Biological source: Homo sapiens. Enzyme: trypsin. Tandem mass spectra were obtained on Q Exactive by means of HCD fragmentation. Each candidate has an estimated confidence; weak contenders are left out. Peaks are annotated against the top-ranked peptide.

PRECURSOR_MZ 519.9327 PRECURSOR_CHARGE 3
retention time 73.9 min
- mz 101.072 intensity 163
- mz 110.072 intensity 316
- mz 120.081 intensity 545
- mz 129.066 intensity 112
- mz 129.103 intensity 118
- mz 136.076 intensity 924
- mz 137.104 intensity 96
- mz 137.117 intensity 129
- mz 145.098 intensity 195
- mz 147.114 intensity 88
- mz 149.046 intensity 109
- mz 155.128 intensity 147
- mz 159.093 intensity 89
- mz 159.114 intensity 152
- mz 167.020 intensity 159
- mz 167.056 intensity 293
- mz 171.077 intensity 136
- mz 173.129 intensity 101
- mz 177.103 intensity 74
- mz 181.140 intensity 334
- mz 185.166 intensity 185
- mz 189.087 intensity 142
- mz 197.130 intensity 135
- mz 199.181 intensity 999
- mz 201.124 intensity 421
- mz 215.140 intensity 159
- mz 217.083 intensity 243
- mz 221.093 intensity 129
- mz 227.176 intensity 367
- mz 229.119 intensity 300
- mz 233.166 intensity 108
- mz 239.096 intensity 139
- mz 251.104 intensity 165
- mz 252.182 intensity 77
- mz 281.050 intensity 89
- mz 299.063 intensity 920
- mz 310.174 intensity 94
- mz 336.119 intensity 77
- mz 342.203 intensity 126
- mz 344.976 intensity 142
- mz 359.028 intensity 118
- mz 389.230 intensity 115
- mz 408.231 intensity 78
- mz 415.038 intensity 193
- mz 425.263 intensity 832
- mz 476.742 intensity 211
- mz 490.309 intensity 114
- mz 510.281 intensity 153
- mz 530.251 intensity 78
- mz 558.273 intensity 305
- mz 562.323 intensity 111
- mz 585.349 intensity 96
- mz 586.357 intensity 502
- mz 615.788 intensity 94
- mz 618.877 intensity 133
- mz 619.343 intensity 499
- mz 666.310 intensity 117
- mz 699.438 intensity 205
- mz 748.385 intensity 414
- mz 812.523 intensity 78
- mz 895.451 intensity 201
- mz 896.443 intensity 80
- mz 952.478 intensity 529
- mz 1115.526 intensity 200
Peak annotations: immonium H at 110.072, immonium F at 120.081, immonium Y at 136.076, y1 at 181.140, internal TD-CO at 189.087, internal LT-H2O at 197.130, a2 at 199.181, internal LT at 215.140, internal TD at 217.083, internal YG at 221.093, b2 at 227.176, y5²⁺ at 310.174, internal DYG at 336.119, y3-NH3 at 408.231, y3 at 425.263, y8²⁺ at 476.742, y9²⁺ at 558.273, y4 at 562.323, b11²⁺ at 615.788, y5 at 619.343, y11²⁺ at 666.310, y6 at 748.385, y7 at 895.451, y8 at 952.478
Call: ILTDYGFEGHPFR(+6)
Match probability: 0.99
Runners-up: n/a
Modified residues: a heavy SILAC label on R13
Molecular formula: C67[13C]6H102N18O20
Calculated monoisotopic mass: 1556.7719 Da
Mass error: +2.8 ppm
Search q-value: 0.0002
Protein: NADH dehydrogenase [ubiquinone] iron-sulfur protein 3, mitochondrial (NDUFS3, O75489)
Organism: Homo sapiens